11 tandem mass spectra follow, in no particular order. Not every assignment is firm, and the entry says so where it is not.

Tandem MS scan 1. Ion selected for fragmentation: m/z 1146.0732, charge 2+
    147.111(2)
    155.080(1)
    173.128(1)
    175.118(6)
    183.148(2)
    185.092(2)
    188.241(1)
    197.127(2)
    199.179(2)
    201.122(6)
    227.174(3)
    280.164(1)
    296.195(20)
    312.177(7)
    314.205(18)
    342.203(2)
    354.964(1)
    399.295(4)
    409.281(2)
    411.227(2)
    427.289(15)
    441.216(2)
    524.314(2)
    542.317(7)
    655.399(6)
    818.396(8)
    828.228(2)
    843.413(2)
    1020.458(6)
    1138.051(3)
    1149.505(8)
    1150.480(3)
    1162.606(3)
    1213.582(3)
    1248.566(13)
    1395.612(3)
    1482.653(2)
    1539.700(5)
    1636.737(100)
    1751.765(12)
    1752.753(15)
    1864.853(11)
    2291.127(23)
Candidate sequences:
- ISLLLDPGSFVESDMFVEHR - 99%
Peak labels:
y14 1636.737
precursor 2291.127
b3-H2O 296.195
b3 314.205
b4 427.289
y10 1248.566
y15 1751.765
y16 1864.853
y9 1149.505
y6 818.396
y2 312.177
b6 655.399
y8 1020.458
y1 175.118
b2 201.122
y13 1539.700
a4 399.295
y11 1395.612
int. LL 227.174
int. LL-CO 199.179
y12 1482.653
int. LLD 342.203
b4-H2O 409.281
y3 441.216
int. PG 155.080
a2 173.128

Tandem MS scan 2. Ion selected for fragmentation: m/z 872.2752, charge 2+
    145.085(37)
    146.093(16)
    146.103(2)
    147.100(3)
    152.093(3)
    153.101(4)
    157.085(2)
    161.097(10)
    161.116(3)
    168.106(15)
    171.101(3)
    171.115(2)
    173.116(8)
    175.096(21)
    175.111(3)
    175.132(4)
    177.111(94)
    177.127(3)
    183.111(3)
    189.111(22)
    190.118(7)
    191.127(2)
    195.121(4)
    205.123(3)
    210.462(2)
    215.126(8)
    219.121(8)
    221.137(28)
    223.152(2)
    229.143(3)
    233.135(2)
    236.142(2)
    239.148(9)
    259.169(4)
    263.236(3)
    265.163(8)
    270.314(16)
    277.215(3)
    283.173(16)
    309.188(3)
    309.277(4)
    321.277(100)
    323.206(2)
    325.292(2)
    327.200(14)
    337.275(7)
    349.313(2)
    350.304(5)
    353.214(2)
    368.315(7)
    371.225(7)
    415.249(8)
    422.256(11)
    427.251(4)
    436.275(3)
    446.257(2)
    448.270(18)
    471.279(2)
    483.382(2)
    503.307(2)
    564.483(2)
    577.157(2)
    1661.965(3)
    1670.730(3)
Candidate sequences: unidentified

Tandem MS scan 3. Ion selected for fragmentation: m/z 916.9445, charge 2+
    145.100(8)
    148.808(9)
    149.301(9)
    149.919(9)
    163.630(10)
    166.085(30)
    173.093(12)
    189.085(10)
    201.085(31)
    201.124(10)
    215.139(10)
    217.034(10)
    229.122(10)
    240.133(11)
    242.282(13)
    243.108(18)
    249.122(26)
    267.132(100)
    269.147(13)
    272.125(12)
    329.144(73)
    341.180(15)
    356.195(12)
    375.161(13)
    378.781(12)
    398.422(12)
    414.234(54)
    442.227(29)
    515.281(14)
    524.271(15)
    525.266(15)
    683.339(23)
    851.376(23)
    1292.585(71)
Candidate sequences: unassigned

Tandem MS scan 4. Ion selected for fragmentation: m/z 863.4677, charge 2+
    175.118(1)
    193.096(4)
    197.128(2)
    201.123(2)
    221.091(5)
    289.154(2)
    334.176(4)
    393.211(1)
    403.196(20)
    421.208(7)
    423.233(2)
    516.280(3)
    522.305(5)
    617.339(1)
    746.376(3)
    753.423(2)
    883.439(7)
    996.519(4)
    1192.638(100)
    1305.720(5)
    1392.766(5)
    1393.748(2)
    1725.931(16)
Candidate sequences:
- GYISIPVIHEQNVTR - 90%
Peak labels:
y10 1192.638
b4-H2O 403.196
precursor 1725.931
b4 421.208
y7 883.439
b2 221.091
y11 1305.720
y12 1392.766
b3 334.176
y8 996.519
a2 193.096
b5-H2O 516.280
y6 746.376
int. PV 197.128
y13++ 753.423
int. IS 201.123
y1 175.118
y5 617.339
a4 393.211

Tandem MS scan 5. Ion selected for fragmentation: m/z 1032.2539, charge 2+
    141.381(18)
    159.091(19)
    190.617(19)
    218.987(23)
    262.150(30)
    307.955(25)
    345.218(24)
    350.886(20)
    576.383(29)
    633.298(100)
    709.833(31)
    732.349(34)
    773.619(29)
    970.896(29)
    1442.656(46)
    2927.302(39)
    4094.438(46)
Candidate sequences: unidentified

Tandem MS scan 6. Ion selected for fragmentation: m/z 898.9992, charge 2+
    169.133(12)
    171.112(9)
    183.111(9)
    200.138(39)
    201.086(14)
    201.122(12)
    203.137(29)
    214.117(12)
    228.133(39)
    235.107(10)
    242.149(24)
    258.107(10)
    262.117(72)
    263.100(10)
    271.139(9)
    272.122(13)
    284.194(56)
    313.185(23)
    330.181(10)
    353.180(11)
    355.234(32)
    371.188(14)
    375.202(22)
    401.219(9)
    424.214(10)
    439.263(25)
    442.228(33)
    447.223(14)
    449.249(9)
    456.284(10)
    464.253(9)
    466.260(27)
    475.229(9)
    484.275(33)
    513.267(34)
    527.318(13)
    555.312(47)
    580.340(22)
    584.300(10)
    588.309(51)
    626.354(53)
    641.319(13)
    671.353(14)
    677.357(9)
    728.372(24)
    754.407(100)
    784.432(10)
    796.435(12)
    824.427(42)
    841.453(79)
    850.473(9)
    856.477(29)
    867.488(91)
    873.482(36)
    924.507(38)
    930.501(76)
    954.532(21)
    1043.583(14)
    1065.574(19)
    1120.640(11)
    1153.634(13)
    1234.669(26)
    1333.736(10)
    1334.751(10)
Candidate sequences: not identified

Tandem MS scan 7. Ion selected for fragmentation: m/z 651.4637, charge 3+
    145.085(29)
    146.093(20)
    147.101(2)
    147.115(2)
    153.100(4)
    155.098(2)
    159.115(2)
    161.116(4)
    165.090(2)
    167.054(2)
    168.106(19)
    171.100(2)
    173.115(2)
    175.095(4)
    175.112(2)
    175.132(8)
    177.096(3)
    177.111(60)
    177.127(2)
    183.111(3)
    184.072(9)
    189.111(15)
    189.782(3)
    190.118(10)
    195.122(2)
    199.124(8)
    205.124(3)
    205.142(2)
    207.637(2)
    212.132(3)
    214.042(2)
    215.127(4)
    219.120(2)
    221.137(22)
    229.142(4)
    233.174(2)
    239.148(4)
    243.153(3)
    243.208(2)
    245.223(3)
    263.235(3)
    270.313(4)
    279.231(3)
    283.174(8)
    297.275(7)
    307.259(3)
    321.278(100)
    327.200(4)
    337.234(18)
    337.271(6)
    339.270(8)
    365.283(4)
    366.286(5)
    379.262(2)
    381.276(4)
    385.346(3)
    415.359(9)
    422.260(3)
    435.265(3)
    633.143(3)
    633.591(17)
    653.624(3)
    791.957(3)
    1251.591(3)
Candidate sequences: no confident match

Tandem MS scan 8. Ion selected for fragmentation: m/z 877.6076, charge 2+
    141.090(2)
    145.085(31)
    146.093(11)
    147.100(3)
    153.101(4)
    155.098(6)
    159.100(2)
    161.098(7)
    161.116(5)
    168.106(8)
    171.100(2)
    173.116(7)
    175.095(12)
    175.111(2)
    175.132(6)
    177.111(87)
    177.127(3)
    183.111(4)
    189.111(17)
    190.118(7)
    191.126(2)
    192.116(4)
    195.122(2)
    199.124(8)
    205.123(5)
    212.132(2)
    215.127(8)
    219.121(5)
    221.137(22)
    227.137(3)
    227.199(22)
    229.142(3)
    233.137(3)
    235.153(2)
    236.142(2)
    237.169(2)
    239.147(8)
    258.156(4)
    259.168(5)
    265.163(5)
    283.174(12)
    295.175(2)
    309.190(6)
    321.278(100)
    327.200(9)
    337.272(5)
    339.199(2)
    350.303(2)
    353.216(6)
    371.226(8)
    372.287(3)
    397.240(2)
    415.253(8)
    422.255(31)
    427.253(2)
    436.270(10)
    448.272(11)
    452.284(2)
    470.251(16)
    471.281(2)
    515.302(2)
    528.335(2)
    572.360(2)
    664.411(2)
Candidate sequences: unassigned

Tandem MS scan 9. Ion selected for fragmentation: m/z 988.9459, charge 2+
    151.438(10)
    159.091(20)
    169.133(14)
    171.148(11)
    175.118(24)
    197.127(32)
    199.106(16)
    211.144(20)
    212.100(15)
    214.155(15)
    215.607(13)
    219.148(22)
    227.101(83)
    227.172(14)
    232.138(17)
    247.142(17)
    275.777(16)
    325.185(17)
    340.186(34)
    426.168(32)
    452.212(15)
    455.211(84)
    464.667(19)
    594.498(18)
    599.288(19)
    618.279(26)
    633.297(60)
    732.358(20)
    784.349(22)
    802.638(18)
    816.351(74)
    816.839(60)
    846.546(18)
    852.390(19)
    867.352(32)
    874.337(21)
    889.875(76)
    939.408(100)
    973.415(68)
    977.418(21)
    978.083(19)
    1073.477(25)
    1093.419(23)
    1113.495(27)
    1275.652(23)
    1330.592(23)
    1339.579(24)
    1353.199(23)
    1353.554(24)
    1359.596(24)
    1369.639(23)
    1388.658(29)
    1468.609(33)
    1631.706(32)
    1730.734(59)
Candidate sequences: no peptide assigned

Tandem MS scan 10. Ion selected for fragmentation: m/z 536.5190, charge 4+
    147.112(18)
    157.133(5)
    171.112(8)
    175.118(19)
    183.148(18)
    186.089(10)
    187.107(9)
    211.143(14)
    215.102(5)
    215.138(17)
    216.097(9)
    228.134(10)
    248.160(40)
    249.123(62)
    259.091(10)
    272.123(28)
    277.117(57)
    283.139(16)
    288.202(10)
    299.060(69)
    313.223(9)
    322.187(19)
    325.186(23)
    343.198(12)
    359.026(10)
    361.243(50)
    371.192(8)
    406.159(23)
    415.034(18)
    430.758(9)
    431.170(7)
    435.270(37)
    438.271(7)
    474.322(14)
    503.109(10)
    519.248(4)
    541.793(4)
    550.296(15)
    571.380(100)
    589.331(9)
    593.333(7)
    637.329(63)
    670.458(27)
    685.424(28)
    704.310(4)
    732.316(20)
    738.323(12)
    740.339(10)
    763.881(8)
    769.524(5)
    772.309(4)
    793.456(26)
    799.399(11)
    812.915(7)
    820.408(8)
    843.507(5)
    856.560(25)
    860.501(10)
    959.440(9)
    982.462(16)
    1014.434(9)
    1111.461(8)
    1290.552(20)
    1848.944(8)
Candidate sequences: not identified

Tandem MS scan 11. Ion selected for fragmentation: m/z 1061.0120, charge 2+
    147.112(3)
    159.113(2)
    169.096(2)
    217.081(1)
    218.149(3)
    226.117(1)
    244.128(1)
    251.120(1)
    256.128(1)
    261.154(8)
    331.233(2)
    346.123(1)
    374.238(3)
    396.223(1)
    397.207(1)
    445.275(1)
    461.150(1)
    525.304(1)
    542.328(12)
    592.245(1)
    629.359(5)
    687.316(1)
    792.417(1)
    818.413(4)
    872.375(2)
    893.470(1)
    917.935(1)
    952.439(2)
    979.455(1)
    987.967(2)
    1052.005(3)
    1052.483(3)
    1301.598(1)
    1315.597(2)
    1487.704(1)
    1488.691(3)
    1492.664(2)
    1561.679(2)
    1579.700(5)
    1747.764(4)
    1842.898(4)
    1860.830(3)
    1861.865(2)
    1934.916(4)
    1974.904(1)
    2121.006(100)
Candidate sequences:
- SVTCTYSPALNKM[Oxidation]FCQLAK - 60%
- none of these - 40%
Peak labels:
precursor 2121.006
y17 1934.916
y2 218.149
precursor-H2O++ 1052.005
y1 147.112
b18++ 987.967
a2 159.113
y3 331.233
b17++ 952.439
b2-H2O 169.096
b18 1974.904

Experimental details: The sample is from Homo sapiens. The study develops a BioID proximity-labelling design for endogenous p53 in which a T2A-BirA* module is knocked into the TP53 locus and a base editor converts T2A cleavage into a p53-BirA* fusion, giving isogenic control and bait populations. Endogenous-design samples are compared with forced overexpression of p53-BirA* and parental controls by label-free quantification after doxorubicin treatment, in biological triplicate. HCT116 cells, doxorubicin 1 µM and biotin 50 µM for 24 h, RIPA lysis, streptavidin bead enrichment of biotinylated proteins, on-bead trypsin digestion, label-free LC-MS/MS on Q Exactive (HCD). The digesting enzyme was trypsin. Source instrument: Q Exactive. The software merged each recognised isotope cluster into one peak at charge 1.